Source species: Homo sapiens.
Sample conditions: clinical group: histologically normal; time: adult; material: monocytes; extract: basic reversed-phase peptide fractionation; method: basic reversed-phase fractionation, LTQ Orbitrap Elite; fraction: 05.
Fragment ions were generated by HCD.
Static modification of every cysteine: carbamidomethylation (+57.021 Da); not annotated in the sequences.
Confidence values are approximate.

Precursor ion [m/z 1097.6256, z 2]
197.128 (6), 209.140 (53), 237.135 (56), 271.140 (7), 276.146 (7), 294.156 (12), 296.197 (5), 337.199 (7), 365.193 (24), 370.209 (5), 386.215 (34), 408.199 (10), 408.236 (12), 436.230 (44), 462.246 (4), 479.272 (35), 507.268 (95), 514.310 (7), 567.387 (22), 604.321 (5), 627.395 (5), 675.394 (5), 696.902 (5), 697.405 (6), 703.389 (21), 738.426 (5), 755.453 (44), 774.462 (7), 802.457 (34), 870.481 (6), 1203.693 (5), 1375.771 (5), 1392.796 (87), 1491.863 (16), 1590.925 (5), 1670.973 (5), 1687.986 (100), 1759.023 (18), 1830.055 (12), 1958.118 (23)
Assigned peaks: y16 = 1687.986, b6 = 507.268, y13 = 1392.796, b2 = 237.135, a2 = 209.140, b5 = 436.230, y7 = 755.453, a6 = 479.272, b9 = 802.457, y4 = 386.215, b4 = 365.193, y20 = 1958.118, b8 = 703.389, y17 = 1759.023, y14 = 1491.863, a5 = 408.236, y18 = 1830.055, b3 = 294.156, b3-H2O = 276.146, a9 = 774.462, a4 = 337.199, internal GAAA = 271.140, y5 = 514.310, y8 = 870.481, internal PV = 197.128, y13++ iso1 = 697.405, y13-NH3 = 1375.771, y6 = 627.395, a8 = 675.394, y16-NH3 = 1670.973, y7-NH3 = 738.426, y15 = 1590.925, y13++ = 696.902, internal PVV = 296.197, b7 = 604.321
Best match: HVGAAAPVVPQALIDQLKPGGR [99%]
Modifications: none
Molecular formula: C98H164N30O27
Monoisotopic mass: 2193.2382 Da
Precursor mass error: -0.7 ppm
Matched intensity: 95%
Species: Homo sapiens
Neutral mass: 2193.237 Da
Residues the ladder does not order: H1-V2, P10-I14, P19-R22